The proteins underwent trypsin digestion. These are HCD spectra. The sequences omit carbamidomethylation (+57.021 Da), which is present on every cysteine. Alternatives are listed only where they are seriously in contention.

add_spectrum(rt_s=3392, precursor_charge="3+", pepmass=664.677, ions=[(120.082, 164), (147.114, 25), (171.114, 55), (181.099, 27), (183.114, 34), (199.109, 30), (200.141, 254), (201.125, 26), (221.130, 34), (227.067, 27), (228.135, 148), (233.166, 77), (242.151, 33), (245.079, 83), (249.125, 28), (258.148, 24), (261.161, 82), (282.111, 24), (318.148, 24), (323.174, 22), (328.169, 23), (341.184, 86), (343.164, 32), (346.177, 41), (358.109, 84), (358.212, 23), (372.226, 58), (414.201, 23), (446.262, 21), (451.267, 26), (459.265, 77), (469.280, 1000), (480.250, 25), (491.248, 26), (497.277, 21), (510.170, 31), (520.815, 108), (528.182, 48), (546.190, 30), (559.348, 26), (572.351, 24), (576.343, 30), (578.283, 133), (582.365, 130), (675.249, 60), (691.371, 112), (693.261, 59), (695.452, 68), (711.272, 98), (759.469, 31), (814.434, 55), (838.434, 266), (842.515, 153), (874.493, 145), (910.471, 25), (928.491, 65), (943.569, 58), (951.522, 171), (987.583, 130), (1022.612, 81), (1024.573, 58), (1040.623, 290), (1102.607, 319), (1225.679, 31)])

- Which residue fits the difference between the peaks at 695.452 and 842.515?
  The residue matching the gap of 147.063 is phenylalanine (F), residue mass 147.068.

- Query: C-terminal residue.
  Lysine, K.

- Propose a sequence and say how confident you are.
  EDMSTFIQPTFLIPPQK
Conf.: confident, 99%
Close rivals: none in contention

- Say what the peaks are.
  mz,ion
120.082,immonium F
147.114,y1+
171.114,int(PT-CO)
181.099,int(PT-H2O)
199.109,int(PT)
221.130,int(TF-CO)
227.067,b2-H2O+
233.166,int(FI-CO)
242.151,int(IQ)
245.079,b2+
249.125,int(TF)
258.148,y2-NH3+
261.161,int(FI)
323.174,int(PPQ)
328.169,int(PTF-H2O)
346.177,int(PTF)
358.109,b3-H2O+
372.226,y3+
451.267,y4-H2O+
459.265,int(PTFL)
469.280,y4+
520.815,y9++
546.190,b5-H2O+
572.351,int(PTFLI)
582.365,y5+
693.261,b6-H2O+
695.452,y6+
711.272,b6+
842.515,y7+
943.569,y8+
1022.612,y9-H2O+
1040.623,y9+

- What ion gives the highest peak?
  m/z 469.280 is due to y4+, that is, the last 4 residues (PPQK), charge 1+.

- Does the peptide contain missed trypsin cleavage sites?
  It has none.

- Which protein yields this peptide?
  Zinc finger protein 829 (ZNF829, Q3KNS6), residues 132 to 148.